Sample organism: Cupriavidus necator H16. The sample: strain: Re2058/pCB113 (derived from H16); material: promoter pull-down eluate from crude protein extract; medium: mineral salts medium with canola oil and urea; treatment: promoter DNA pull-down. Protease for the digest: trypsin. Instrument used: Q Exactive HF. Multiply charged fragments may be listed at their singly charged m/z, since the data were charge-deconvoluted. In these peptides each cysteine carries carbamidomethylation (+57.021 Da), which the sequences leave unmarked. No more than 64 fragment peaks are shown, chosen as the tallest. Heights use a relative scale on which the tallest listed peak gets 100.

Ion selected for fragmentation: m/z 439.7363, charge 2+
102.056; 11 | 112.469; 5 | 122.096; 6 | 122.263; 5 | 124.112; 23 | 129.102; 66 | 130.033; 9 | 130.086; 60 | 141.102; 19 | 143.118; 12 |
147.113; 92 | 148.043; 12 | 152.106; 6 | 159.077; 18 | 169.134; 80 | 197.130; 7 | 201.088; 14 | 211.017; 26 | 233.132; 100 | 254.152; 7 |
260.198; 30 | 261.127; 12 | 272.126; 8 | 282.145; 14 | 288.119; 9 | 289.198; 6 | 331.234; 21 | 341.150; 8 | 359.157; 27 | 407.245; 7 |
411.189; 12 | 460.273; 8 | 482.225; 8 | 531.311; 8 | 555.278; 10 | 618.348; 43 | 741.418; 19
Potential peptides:
* M(ox)LSAEALK 99%
Chemical formula: C37H67N9O13S; Calculated monoisotopic mass: 877.4579 Da; Mass error: +0.2 ppm; Intensity explained: 66%; Cleavages seen: 6 of 7; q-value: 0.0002; Taxon: Cupriavidus necator; Precursor neutral mass: 877.458 Da; Order not shown by the fragments: M1-L2
Fragment assignments: 102.056: Imm-E, 129.102: y1-H2O, 130.086: y1-NH3, 147.113: y1, 159.077: internal SA, 197.130: b2-CH4SO, 201.088: internal AE, 233.132: a2, 260.198: y2, 261.127: b2, 272.126: internal AEA, 288.119: internal SAE, 331.234: y3, 359.157: internal SAEA, 460.273: y4, 531.311: y5, 555.278: b6-CH4SO, 618.348: y6